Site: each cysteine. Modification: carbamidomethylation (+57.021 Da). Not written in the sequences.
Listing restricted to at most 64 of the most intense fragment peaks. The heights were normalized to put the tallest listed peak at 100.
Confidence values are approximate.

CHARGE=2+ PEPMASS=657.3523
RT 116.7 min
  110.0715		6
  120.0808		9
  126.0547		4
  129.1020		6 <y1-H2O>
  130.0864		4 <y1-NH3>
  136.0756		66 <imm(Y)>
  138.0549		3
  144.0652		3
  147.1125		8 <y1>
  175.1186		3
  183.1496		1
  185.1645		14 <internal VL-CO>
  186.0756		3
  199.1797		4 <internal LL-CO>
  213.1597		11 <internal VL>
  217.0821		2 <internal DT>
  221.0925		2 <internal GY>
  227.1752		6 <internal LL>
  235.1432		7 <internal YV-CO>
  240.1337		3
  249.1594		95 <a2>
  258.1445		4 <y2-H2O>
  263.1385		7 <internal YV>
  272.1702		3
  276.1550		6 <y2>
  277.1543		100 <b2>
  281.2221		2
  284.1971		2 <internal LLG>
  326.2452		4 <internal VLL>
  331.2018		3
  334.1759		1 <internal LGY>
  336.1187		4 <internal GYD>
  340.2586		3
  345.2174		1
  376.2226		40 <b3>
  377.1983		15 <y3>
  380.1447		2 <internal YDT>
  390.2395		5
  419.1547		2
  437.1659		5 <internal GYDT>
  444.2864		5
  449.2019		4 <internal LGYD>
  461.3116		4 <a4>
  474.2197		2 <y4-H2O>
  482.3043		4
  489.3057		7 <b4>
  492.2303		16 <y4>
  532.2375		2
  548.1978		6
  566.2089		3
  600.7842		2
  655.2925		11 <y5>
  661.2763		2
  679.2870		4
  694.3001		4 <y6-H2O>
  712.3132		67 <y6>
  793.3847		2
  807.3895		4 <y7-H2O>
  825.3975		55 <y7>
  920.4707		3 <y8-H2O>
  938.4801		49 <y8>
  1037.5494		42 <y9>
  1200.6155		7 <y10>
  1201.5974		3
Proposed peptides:
- LYVLLGYDTEK (prob. 0.99)
Chemical formula: C62H96N12O19
Calculated monoisotopic mass: 1312.6915 Da
Share of listed intensity explained: 89%
Cleavages seen: 10 of 10
Protein: AAEL014431-PA (AaeL_AAEL014431, Q16GC1)
Protein positions: 200-210
Species: Aedes aegypti

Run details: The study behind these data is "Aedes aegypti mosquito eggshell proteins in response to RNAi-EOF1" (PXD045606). Sampled organism(s): Aedes aegypti aegypti. Protease used: trypsin. Instrument for these spectra: Q Exactive Plus.